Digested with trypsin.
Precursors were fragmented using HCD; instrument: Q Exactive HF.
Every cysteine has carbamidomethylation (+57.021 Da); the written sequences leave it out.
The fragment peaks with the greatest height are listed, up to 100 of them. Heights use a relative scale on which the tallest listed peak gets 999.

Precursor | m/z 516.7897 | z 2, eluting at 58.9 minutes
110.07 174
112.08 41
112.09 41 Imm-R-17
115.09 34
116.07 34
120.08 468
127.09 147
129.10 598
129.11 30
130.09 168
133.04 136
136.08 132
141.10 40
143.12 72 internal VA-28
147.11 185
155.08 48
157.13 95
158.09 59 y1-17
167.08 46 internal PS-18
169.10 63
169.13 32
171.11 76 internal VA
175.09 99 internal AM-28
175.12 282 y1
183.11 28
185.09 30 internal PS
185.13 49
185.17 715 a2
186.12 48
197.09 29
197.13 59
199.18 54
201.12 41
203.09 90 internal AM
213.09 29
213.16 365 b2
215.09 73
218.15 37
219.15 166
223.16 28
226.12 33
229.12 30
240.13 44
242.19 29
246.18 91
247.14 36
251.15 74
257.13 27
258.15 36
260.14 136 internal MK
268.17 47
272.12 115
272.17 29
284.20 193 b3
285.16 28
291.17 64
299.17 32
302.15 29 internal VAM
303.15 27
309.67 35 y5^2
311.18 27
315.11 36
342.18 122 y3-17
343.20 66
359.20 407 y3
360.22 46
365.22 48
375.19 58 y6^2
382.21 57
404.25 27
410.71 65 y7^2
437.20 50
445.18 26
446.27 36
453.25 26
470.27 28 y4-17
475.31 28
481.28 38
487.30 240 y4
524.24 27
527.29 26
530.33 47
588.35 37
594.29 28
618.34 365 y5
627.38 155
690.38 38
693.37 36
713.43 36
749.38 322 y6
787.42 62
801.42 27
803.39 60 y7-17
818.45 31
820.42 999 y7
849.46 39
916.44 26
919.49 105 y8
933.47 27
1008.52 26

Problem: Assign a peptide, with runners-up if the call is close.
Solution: IVAMMKPSR
Est. probability: 99%
Runners-up: none in contention

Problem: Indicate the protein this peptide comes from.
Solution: Annexin A5 (Anxa5, P48036), residues 79 to 87.

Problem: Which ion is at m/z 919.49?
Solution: At m/z 919.49: y8, corresponding to the last 8 residues (VAMMKPSR), charge 1+.

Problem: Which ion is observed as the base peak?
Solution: m/z 820.42 = y7; the last 7 residues (AMMKPSR), charge 1+.

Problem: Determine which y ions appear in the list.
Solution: y1, y3, y4, y5, y6, y7 and y8.